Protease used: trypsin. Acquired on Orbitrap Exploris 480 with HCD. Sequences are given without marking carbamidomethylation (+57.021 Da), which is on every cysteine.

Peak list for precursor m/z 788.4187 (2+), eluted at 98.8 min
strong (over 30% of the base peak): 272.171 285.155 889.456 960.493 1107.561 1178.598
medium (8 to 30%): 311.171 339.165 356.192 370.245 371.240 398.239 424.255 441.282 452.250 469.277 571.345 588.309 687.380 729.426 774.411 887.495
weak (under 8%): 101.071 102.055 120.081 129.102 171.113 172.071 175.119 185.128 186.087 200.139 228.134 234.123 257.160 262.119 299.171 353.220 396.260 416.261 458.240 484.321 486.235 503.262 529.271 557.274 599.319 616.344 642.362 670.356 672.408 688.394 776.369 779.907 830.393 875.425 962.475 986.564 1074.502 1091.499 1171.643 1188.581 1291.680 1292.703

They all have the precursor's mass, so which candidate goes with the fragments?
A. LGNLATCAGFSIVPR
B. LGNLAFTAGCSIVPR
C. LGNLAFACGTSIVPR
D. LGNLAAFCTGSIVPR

C.

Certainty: 0.99
Labelled peaks: 120.081 immonium F; 171.113 b2; 172.071 int(GN); 175.119 y1; 185.128 int(LA); 200.139 int(NL-CO); 228.134 int(NL); 257.160 a3; 272.171 y2; 285.155 b3; 299.171 int(NLA); 356.192 int(GNLA); 370.245 a4; 371.240 y3; 398.239 b4; 441.282 a5; 452.250 b5-NH3; 469.277 b5; 484.321 y4; 599.319 b6-NH3; 616.344 b6; 670.356 b7-NH3; 672.408 y6; 687.380 b7; 729.426 y7; 779.907 prec-NH3^2; 830.393 b8-NH3; 889.456 y8; 960.493 y9; 1074.502 b11-H2O; 1107.561 y10; 1178.598 y11; 1188.581 b12-NH3; 1291.680 y12
Further peaks fit a co-eluting peptide: NFGKEAEVSEVGQVLSVGDGIAR/3 at m/z 787.74, with 262.119 b2; 416.261 y4; 588.309 y6; 774.411 y8; 875.425 b8; 887.495 y9; 986.564 y10; 1091.499 b10; 1171.643 y12